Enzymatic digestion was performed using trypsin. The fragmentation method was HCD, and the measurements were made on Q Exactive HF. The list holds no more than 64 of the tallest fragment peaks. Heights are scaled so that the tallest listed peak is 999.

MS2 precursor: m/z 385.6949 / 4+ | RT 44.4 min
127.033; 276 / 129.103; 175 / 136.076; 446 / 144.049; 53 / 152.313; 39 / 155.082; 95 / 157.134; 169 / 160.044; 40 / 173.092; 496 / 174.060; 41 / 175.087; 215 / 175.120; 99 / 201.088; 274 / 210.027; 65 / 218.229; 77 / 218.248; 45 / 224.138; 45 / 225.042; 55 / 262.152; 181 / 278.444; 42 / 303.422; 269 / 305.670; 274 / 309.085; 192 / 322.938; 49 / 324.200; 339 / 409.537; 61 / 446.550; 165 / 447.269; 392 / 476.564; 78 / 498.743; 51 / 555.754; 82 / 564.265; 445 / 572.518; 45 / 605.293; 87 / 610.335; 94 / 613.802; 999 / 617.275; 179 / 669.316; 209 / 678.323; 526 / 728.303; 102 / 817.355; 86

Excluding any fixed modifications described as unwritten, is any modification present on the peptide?
Nope.

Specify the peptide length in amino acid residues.
13 residues.

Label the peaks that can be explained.
y1+ +R (175.120), y2+ +S (262.152), y4+ +GK (447.269), y4++ (224.138), y5+ +Y (610.335), y5++ (305.670), y8++ +RDD (498.743), y9++ +M (564.265), y10++ +V (613.802), y10+++ (409.537), y11++ +E (678.323), y9-NH3++ (555.754), y10-NH3++ (605.293), y11-H2O++ (669.316), a2+ (157.134), internal AE-CO (173.092), internal AE (201.088), imm(Y) (136.076)

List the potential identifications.
1. IAEVMRDDYGKSR - 99%